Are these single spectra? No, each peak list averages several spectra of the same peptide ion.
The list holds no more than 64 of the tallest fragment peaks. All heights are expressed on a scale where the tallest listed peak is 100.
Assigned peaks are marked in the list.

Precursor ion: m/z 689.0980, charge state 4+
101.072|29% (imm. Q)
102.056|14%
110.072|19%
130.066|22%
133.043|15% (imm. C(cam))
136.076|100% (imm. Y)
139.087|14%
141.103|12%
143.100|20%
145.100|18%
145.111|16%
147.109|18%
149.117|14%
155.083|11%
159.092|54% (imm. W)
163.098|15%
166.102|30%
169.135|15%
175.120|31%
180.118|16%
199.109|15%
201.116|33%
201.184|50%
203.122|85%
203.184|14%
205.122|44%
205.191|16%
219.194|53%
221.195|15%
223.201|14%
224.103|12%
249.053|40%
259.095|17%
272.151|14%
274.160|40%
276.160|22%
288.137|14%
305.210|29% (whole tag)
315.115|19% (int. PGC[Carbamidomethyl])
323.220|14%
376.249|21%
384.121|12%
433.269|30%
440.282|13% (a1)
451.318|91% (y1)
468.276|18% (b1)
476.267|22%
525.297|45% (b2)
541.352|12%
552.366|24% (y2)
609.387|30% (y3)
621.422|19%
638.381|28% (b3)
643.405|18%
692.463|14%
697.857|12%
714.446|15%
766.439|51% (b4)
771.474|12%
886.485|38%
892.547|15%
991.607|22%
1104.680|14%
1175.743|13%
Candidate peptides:
1) [iTRAQ8plex]-YGIQPGC[Carbamidomethyl]ITWVGDDDYGTK[iTRAQ8plex], 90%
PTMs: an iTRAQ 8-plex tag on the N-terminus, carbamidomethylation on C7 and an iTRAQ 8-plex tag on K19 | Formula: C109[13C]14H185N29[15N]2O38S | Monoisotopic mass: 2752.3628 Da | Intensity explained: 34% | From protein: Fructoselysine 6-kinase (frlD, P45543) | Protein positions: 37-55 | Residues the ladder does not order: P5-Y16

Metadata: Species of origin: Escherichia coli. Fragmentation = HCD.